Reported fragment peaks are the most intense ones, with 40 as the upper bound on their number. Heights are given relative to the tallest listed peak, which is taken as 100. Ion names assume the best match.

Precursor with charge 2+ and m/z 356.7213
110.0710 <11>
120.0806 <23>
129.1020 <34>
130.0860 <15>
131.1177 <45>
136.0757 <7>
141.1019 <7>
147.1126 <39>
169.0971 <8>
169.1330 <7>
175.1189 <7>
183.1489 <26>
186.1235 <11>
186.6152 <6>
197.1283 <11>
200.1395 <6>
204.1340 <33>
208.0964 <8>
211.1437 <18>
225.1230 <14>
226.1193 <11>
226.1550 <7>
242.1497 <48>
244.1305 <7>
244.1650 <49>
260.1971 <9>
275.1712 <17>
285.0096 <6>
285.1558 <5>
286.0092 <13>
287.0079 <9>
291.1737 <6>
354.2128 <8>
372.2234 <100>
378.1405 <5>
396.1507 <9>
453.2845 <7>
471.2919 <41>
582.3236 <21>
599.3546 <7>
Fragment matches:
147.1126 y1
204.1340 y2
275.1712 y3
372.2234 y4
186.6152 y4(2+)
471.2919 y5
599.3546 y6
242.1497 b2
129.1020 y1-H2O
130.0860 y1-NH3
186.1235 y2-H2O
354.2128 y4-H2O
582.3236 y6-NH3
225.1230 b2-NH3
141.1019 int(PA-CO)
169.0971 int(PA)
169.1330 int(VP-CO)
197.1283 int(VP)
226.1193 int(PAG)
Sequence: LQVPAGK
Confidence in the match: high
Modified residues: none
Calculated monoisotopic mass: 711.4279 Da
Precursor neutral mass: 711.428 Da
Order not shown by the fragments: none

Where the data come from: Conditions of this sample: organism: human gut metagenome; material: feces (ex vivo cultured gut microbiota). Digestion of the proteins employed trypsin. For these measurements the instrument was Orbitrap Exploris 480 and fragmentation was done by HCD.